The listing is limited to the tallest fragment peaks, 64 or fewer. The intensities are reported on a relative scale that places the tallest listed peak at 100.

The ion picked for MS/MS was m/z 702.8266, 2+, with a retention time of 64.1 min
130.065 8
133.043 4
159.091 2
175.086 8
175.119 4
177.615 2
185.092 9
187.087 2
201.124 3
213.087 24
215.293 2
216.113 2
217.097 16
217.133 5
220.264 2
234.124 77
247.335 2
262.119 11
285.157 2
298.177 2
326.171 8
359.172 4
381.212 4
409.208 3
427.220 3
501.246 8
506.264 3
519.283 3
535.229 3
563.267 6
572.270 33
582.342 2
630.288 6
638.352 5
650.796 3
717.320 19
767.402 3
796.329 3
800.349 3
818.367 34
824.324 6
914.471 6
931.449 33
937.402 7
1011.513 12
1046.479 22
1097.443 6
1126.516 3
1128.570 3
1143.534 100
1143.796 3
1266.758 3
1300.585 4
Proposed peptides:
1. NFPDLTSEYYR (confidence 99%)
Modifications: none | Calculated mass: 1403.6357 Da | Precursor error: +2.1 ppm | Intensity explained: 73% | Bonds covered: 8 of 10 | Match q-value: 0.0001 | Source protein: Carboxypeptidase Z (Cpz, Q8R4V4) | Protein's organism: Mus musculus | Measured neutral mass: 1403.639 Da | Stretches of unproven order: N1-F2
Peak assignments: 175.12 -> y1, 185.09 -> int(PD-CO), 213.09 -> int(PD), 234.12 -> a2, 262.12 -> b2, 326.17 -> int(PDL), 359.17 -> b3, 427.22 -> int(PDLT), 501.25 -> y3, 563.27 -> y9-H2O(2+), 572.27 -> y9(2+), 630.29 -> y4, 717.32 -> y5, 818.37 -> y6, 931.45 -> y7, 1046.48 -> y8, 1126.52 -> y9-NH3, 1143.53 -> y9

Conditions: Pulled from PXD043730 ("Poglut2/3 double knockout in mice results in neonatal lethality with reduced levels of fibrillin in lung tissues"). Species sampled: Mus musculus. Cleaved with trypsin. Spectra from Q Exactive, fragmentation method HCD.